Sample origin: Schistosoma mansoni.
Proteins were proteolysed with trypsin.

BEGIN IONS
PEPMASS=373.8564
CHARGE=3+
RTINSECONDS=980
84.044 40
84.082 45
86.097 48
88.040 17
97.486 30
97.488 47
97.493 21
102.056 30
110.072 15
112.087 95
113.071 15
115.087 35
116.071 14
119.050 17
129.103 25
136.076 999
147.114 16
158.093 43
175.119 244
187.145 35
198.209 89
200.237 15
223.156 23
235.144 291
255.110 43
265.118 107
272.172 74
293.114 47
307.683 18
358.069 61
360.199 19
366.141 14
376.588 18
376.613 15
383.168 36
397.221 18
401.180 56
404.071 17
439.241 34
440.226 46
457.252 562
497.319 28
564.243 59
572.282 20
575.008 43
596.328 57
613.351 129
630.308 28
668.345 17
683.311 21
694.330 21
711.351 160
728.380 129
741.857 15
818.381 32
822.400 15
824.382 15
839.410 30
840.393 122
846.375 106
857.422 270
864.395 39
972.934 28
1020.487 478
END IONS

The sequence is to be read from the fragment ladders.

The precursor ion (m/z 373.8564, charge 3+) has a neutral mass of 1118.547 Da.

y series read C-terminus first; origin at water plus a proton (19.018):
y1 175.119: +156.101 = R
y3 360.199: +185.080 = a gap that could be A + N, or G + Q
y4 457.252: +97.053 = P
y5 613.351: +156.099 = R
y6 728.380: +115.029 = D
y7 857.422: +129.042 = E
y8 1020.487: +163.065 = Y
From the last y ion up to MH+: 99.07 = V

From these steps alone: VYEDRP[185.080]R.

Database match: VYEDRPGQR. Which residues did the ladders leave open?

GQ weighs 185.080, for the gap of 185.080.
Total: 1118.547 Da calculated, 1118.547 Da from the precursor.

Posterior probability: 99%
Labelled peaks: 84.044 (imm. E-H2O); 88.040 (imm. D); 102.056 (imm. E); 112.087 (imm. R-NH3); 136.076 (imm. Y); 158.093 (y(1)-NH3); 175.119 (y(1)); 235.144 (a(2)); 265.118 (YE-CO internal); 293.114 (YE internal); 360.199 (y(3)); 383.168 (EDR-H2O internal); 401.180 (EDR internal); 439.241 (y(4)-H2O); 440.226 (y(4)-NH3); 457.252 (y(4)); 564.243 (YEDR internal); 596.328 (y(5)-NH3); 613.351 (y(5)); 711.351 (y(6)-NH3); 728.380 (y(6)); 839.410 (y(7)-H2O); 840.393 (y(7)-NH3); 857.422 (y(7)); 1020.487 (y(8))